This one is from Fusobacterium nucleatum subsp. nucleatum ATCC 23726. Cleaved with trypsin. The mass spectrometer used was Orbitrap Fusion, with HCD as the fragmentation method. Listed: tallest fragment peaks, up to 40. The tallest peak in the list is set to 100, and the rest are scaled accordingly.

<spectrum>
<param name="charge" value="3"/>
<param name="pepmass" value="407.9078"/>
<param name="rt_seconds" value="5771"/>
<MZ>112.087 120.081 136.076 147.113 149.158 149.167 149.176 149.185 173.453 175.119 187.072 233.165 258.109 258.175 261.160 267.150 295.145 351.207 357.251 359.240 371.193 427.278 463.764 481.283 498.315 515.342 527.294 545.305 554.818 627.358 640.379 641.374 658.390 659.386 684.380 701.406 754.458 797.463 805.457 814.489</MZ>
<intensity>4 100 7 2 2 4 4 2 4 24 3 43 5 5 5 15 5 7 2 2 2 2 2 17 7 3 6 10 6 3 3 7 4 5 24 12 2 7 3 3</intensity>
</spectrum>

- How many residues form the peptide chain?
  Its length is 10 residues.

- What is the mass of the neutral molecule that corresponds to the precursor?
  1220.702 Da, which is the difference m/z − 1.00728 multiplied by 3.

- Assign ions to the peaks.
  y1 +R at 175.119 | y4 +ALR at 515.342 | y4++ at 258.175 | y6 +GE at 701.406 | y6++ at 351.207 | y7 +I at 814.489 | y8++ +F at 481.283 | y9++ +F at 554.818 | b2 +LF at 261.160 | y3-NH3 at 427.278 | y4-NH3 at 498.315 | y5-NH3 at 627.358 | y6-NH3 at 684.380 | y7-NH3 at 797.463 | a2 at 233.165 | int GE at 187.072 | int GEA at 258.109 | int FF-CO at 267.150 | int FF at 295.145 | int IGEA at 371.193 | Imm-R-NH3 at 112.087 | Imm-F at 120.081

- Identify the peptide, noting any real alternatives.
  LFFIGEALRR
How sure: confident

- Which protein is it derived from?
  Carbamoyl phosphate synthase large chain (carB, Q8RG86), residues 432 to 441.

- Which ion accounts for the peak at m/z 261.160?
  Peak m/z 261.160 -> b2: the first 2 residues (LF), charge 1+.